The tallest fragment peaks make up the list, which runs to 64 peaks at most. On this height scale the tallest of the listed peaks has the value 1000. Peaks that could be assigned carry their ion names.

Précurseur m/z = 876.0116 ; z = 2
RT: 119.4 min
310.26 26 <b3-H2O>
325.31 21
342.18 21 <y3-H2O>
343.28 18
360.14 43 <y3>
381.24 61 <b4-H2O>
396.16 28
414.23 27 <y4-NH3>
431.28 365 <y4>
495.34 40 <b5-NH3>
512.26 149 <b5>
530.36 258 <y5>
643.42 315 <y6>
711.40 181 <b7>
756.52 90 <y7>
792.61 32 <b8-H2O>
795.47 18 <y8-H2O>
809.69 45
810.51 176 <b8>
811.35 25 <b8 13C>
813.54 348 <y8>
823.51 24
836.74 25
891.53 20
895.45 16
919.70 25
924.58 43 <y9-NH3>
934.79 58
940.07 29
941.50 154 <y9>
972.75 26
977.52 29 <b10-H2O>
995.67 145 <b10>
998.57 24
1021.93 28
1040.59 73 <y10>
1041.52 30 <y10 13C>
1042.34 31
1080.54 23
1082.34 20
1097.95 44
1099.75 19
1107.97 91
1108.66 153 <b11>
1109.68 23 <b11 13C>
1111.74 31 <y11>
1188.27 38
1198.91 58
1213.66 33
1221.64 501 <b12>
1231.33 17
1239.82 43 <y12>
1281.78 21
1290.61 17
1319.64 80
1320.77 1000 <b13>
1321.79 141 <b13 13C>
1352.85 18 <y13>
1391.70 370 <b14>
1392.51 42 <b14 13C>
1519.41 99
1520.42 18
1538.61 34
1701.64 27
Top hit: (+27.99)-VLSALQAVQGLLVAQGR
Conf.: 0.90
Modifications: formylation on the N-terminus
Molecular formula: C77H135N23O23
Calculated mass: 1750.0101 Da
Cleavages seen: 11 of 16
Residues whose order the peaks leave open: V1-A4, Q15-R17

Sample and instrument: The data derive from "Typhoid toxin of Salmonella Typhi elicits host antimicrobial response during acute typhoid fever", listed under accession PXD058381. Source species: Homo sapiens. Digestion of the proteins employed trypsin. Fragmentation by CID; spectra measured on LTQ Orbitrap Elite. MS2 resolution: low (0.5 m/z tolerance).